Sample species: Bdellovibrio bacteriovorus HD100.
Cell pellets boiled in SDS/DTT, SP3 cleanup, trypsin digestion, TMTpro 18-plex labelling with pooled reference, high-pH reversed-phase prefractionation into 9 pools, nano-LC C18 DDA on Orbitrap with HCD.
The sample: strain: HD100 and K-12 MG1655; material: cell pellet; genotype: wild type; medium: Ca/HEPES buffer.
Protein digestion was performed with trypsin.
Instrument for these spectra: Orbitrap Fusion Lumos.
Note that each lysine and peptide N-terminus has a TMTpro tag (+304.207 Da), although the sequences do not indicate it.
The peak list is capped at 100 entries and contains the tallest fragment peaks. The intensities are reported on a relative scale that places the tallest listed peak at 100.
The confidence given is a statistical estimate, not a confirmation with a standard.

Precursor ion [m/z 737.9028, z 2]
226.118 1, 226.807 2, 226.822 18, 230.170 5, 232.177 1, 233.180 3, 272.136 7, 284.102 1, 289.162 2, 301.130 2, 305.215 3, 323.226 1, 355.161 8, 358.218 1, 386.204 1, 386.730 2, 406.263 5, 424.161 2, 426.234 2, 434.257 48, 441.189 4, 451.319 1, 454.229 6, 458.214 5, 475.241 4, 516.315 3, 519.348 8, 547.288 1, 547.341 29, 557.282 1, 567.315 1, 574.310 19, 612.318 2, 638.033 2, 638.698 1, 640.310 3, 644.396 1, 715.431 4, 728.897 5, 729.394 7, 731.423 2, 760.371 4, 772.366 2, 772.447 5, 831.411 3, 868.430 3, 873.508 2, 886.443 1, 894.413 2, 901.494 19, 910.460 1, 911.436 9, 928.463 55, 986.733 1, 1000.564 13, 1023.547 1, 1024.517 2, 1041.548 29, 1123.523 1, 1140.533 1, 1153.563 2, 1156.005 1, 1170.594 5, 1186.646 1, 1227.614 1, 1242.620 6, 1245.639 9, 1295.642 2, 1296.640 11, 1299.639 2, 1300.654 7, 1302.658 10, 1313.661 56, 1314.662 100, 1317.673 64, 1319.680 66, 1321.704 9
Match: EIPAGEVWNR [99%]
Mods: only the fixed ones
Theoretical neutral mass: 1473.7901 Da
Precursor mass error: +0.7 ppm
Bonds covered: 8 of 9
Measured neutral mass: 1473.791 Da
Order taken from the database: N9-R10
Matched peaks: 928.463 y8, 434.257 b1, 547.341 b2, 1041.548 y9, 574.310 y4, 901.494 b6, 1000.564 b7, 911.436 y8-NH3, 519.348 a2, 355.161 internal PAGE, 272.136 y2-NH3, 729.394 parent-NH3(2+), 454.229 internal PAGEV, 406.263 a1, 772.447 b5, 728.897 parent-H2O(2+), 458.214 y3-NH3, 760.371 y6, 715.431 b4, 475.241 y3, 640.310 internal PAGEVW, 831.411 y7, 305.215 cleaved tag, 1024.517 y9-NH3, 289.162 y2, 226.118 internal PAG, 1186.646 b8, 910.460 y8-H2O, 644.396 b3, 557.282 y4-NH3